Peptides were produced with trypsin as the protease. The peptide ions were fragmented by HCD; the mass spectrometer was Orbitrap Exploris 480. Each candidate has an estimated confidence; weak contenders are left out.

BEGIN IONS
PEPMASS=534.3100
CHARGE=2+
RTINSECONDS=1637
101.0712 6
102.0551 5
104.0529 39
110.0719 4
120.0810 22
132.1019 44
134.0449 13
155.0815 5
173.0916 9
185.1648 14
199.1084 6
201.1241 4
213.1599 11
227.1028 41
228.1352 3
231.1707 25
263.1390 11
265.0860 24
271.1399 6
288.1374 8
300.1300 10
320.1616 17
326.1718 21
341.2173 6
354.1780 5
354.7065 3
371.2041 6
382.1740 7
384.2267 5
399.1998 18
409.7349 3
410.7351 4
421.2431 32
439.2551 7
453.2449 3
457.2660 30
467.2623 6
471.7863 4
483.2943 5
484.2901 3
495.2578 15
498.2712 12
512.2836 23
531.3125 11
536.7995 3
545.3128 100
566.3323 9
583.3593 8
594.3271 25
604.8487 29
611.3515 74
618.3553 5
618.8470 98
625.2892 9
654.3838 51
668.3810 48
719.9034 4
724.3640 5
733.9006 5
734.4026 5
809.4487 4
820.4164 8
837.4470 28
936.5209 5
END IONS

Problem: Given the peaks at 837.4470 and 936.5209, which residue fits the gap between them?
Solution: Observed difference: 99.0739. Matching residue: valine (V). Residue mass: 99.0684.

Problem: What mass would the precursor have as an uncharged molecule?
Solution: (m/z − 1.00728) × 2 = 1066.605 Da.

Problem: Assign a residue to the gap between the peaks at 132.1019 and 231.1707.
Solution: gap=99.0688; residue=valine (V); residue mass=99.0684

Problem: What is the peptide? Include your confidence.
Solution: IVQGNVPEVL
Probability: 0.99

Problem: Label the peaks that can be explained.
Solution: 101.0712 immonium Q | 102.0551 immonium E | 132.1019 y(1) | 185.1648 a(2) | 213.1599 b(2) | 231.1707 y(2) | 271.1399 int GNV | 300.1300 int QGN | 326.1718 int VPE | 341.2173 b(3) | 399.1998 int VQGN | 439.2551 y(4)-H2O | 457.2660 y(4) | 484.2901 a(5) | 495.2578 b(5)-NH3 | 512.2836 b(5) | 583.3593 a(6) | 594.3271 b(6)-NH3 | 611.3515 b(6) | 809.4487 a(8) | 820.4164 b(8)-NH3 | 837.4470 b(8) | 936.5209 b(9)